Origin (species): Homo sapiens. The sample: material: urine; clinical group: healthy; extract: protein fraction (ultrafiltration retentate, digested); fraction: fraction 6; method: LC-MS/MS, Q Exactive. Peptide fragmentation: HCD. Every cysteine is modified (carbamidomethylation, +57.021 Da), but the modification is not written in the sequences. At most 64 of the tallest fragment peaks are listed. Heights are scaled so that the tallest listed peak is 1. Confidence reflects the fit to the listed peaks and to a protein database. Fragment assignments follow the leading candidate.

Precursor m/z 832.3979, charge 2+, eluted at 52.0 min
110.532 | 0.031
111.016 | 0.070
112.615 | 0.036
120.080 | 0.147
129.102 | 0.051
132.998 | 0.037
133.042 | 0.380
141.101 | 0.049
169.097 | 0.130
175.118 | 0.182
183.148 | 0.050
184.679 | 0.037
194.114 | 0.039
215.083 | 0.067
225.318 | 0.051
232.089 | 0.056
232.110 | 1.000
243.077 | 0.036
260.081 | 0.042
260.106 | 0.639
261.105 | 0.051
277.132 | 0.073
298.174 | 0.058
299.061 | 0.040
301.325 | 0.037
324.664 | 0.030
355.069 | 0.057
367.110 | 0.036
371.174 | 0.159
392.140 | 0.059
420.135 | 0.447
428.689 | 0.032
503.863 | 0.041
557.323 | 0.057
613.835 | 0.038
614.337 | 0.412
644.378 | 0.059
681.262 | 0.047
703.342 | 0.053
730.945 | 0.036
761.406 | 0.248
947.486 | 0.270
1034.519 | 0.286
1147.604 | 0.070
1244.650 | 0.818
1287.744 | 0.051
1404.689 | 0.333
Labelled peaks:
| m/z | ion |
|---|---|
| 120.080 | Imm-F |
| 133.042 | a1+ |
| 175.118 | y1+ |
| 232.110 | a2+ |
| 260.106 | b2+ |
| 298.174 | internal PLS |
| 371.174 | internal CPL |
| 392.140 | a3+ |
| 420.135 | b3+ |
| 557.323 | y4+ |
| 614.337 | y5+ |
| 761.406 | y6+ |
| 947.486 | y7+ |
| 1034.519 | y8+ |
| 1147.604 | y9+ |
| 1244.650 | y10+ |
| 1404.689 | y11+ |
Top hit: CVCPLSWFGPWVR (99%)
Formula: C78H110N20O17S2; Theoretical neutral mass: 1662.7799 Da; Matched intensity: 79%; Precursor neutral mass: 1662.781 Da; Residues the ladder does not order: C1-V2, P10-V12